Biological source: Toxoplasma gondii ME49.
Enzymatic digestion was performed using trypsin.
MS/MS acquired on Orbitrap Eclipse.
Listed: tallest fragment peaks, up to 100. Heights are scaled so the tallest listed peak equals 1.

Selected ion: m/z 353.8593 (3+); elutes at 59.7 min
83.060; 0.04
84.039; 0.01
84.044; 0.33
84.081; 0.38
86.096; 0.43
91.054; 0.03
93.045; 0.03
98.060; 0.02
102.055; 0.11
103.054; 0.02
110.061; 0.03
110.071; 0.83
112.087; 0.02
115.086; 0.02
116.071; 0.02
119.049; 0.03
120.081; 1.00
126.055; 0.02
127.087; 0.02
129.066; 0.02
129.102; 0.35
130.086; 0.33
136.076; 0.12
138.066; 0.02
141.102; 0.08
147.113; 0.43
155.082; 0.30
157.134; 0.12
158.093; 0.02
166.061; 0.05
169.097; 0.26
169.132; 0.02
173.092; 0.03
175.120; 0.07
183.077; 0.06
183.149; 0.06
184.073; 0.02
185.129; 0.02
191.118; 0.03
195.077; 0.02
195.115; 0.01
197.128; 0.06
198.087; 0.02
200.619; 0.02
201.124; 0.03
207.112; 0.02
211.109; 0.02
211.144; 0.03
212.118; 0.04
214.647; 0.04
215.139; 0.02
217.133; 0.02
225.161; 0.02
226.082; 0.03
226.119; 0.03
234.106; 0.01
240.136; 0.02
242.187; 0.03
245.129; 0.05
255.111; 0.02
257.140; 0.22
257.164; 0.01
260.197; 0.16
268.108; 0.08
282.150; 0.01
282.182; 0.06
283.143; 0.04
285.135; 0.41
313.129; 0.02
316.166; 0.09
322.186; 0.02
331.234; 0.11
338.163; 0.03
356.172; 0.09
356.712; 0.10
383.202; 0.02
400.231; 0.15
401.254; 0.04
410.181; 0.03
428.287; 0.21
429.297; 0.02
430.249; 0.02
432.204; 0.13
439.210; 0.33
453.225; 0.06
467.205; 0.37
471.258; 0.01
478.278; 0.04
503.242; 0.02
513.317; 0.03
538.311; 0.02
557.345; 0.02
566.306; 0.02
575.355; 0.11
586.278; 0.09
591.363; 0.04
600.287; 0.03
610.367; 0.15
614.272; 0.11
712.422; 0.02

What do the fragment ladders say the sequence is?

The precursor ion at m/z 353.8593 carries charge 3+, so its neutral mass is 1058.556 Da.

y ladder (C-terminus first), start = water + proton (19.018):
y1 147.113: +128.095 = K
y2 260.197: +113.084 = L/I
y3 331.234: +71.037 = A
y4 428.287: +97.053 = P
y5 575.355: +147.068 = F
y6 712.422: +137.067 = H
From the last y ion up to MH+: 347.14 = unidentified residues

So far the sequence reads {347.14}HFPALK, with masses in place of the unread parts. L stands for leucine or isoleucine, which have the same mass.

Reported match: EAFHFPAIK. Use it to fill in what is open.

The gap of 347.14 is EAF, calculated 347.148.
The peptide's calculated mass is 1058.555 Da.

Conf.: 0.99
Assigned peaks: 84.044 immonium E-H2O, 84.081 immonium K-NH3, 86.096 immonium L/I, 102.055 a_1, 110.071 immonium H, 120.081 immonium F, 129.102 y_1-H2O, 130.086 y_1-NH3, 141.102 PA-CO internal, 147.113 y_1, 157.134 AI-CO internal, 169.097 PA internal, 173.092 a_2, 183.077 b_2-H2O, 185.129 AI internal, 214.647 y_4(2+), 217.133 FP-CO internal, 234.106 b_4-H2O(2+), 242.187 y_2-H2O, 245.129 FP internal, 257.140 FH-CO internal, 260.197 y_2, 282.182 PAI internal, 285.135 FH internal, 316.166 FPA internal, 331.234 y_3, 356.172 AFH internal, 356.712 y_6(2+), 428.287 y_4, 430.249 y_7(2+), 432.204 FHF internal, 453.225 HFPA internal, 467.205 b_4-H2O, 503.242 AFHF internal, 575.355 y_5, 614.272 b_5-H2O, 712.422 y_6